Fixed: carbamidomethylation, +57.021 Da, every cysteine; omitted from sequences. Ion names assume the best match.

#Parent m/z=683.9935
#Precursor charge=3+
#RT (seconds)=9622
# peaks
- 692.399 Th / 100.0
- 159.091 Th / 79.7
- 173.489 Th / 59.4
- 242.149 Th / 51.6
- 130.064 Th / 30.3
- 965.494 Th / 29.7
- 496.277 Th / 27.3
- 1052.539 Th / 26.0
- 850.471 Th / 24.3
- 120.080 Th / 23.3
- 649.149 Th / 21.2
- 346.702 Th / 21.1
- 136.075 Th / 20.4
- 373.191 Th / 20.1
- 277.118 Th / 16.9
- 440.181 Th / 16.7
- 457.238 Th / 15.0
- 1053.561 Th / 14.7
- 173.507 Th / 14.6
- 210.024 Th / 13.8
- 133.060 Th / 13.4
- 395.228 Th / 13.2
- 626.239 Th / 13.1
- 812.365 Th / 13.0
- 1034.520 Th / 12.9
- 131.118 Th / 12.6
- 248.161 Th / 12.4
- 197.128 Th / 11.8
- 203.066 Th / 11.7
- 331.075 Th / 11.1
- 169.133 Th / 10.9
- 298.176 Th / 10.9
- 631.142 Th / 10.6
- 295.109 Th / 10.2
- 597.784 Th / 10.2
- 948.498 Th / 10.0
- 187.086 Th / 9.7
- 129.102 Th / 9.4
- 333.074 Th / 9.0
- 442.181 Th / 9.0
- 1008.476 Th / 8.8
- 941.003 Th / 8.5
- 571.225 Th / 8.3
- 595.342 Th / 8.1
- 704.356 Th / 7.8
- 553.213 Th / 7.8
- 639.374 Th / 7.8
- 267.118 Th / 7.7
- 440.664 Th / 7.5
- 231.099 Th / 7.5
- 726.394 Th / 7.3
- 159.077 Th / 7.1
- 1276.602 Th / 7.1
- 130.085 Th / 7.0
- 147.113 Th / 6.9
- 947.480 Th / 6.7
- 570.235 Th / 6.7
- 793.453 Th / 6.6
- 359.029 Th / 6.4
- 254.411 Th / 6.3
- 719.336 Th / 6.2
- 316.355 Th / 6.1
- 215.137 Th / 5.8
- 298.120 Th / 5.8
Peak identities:
ion	m/z
y1	147.113
y2	248.161
y3	395.228
y4	496.277
y5	595.342
y5²⁺	298.176
y6	692.399
y6²⁺	346.702
y7	793.453
y8	850.471
y9	965.494
b2	242.149
b3	373.191
b6	812.365
y1-H2O	129.102
y1-NH3	130.085
y9-H2O	947.480
y10-H2O	1034.520
int. GT	159.077
int. PV-CO	169.133
int. PV	197.128
int. SD	203.066
int. MY-CO	267.118
int. FE	277.118
int. MY	295.109
int. YFE	440.181
int. MYF	442.181
int. QMYF	570.235
int. MYFE	571.225
imm(F)	120.080
imm(Y)	136.075
imm(W)	159.091
Candidate peptides:
#1 IQMYFEWSDGTPVTFTK, confident
Formula: C96H136N20O28S | Calculated mass: 2048.9554 Da | Cleavages seen: 12 of 16 | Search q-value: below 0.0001 | Source protein: Macrophage mannose receptor 1 (Mrc1, Q61830) | Protein's organism: Mus musculus

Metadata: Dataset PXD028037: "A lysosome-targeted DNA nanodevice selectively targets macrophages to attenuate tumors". The sample originates from Mus musculus. Proteins were proteolysed with trypsin. Fragmentation was carried out by HCD, with Orbitrap Fusion Lumos as the instrument.